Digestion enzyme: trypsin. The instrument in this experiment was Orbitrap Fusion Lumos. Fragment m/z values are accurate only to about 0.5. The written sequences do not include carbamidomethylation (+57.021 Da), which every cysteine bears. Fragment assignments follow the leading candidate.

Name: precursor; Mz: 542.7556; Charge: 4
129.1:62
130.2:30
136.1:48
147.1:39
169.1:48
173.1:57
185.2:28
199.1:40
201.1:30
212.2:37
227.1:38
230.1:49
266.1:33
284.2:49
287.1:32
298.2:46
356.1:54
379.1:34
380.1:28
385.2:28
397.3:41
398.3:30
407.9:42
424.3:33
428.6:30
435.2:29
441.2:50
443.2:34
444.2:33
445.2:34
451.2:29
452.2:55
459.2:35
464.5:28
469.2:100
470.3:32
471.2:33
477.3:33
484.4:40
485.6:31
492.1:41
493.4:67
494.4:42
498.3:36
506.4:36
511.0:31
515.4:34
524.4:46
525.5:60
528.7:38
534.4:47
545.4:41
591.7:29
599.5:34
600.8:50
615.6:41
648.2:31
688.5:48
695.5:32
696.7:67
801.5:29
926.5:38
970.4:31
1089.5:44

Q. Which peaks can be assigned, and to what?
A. 147.1 y1; 284.2 y2; 397.3 y3; 498.3 y4; 926.5 y7; 1089.5 y8; 688.5 y11^2; 801.5 y13^2; 970.4 y16^2; 230.1 b2; 287.1 b3; 129.1 y1-H2O; 356.1 b4-H3PO4; 469.2 b5-H3PO4; 136.1 Y immonium; 470.3 b5-H3PO4 13C

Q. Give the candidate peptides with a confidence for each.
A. TQGS(+79.97)LPEASQYYQHTLHK (good)